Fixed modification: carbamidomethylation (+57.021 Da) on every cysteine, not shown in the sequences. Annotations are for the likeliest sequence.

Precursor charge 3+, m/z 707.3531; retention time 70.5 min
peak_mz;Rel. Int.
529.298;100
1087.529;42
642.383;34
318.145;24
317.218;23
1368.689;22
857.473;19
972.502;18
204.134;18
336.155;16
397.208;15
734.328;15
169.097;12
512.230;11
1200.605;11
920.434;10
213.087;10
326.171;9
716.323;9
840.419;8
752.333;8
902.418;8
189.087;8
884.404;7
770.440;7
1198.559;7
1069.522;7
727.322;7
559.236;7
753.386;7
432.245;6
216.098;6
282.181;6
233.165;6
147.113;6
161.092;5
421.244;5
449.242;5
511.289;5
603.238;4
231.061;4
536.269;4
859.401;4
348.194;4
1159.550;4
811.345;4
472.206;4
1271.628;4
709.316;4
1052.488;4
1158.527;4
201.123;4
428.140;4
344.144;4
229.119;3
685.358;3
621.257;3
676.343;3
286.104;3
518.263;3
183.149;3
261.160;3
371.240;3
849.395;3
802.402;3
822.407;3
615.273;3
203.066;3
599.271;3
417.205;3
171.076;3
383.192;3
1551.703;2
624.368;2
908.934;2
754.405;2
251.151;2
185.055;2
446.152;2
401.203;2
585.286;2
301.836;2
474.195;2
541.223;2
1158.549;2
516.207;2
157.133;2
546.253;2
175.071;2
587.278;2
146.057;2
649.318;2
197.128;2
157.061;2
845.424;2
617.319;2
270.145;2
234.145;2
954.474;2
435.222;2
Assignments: 147.113 = y1, 204.134 = y2, 317.218 = y3, 432.245 = y4, 529.298 = y5, 642.383 = y6, 770.440 = y7, 857.473 = y8, 972.502 = y9, 1087.529 = y10, 1200.605 = y11, 1271.628 = y12, 1368.689 = y13, 189.087 = b2, 336.155 = b3, 449.242 = b4, 536.269 = b5, 849.395 = b8, 920.434 = b9, 511.289 = y5-H2O, 624.368 = y6-H2O, 954.474 = y9-H2O, 1069.522 = y10-H2O, 676.343 = y13-NH3 2+, 171.076 = b2-H2O, 318.145 = b3-H2O, 518.263 = b5-H2O, 734.328 = b7-H2O, 902.418 = b9-H2O, 161.092 = a2, 421.244 = a4, 157.061 = internal-SS-H2O, 169.097 = internal-PA, 175.071 = internal-SS, 185.055 = internal-DS-H2O, 201.123 = internal-IS, 203.066 = internal-DS, 213.087 = internal-PD, 216.098 = internal-SQ, 229.119 = internal-ID, 231.061 = internal-DD, 233.165 = internal-FI-CO, 261.160 = internal-FI, 282.181 = internal-PAI, 326.171 = internal-LPD, 344.144 = internal-IDD, 348.194 = internal-SFI, 383.192 = internal-PDLG, 397.208 = internal-PAID, 435.222 = internal-SFIS, 446.152 = internal-DDSQ, 512.230 = internal-PAIDD, 599.271 = internal-PAIDDS
Interpretation: TSFISSEPAIDDSQLPDLGK
Estimated probability: 0.99
Mods: none
Monoisotopic mass: 2119.0321 Da
Precursor mass error: +2.5 ppm
Intensity explained: 77%
Bonds covered: 17 of 19
Protein match: Inositol polyphosphate-related phosphatase domain-containing protein (SMACR_02726, A0A8S8ZZU0)
Protein positions: 661-680
Order taken from the database: T1-S2, S6-E7

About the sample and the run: Sampled organism(s): Sordaria macrospora. Digest: trypsin.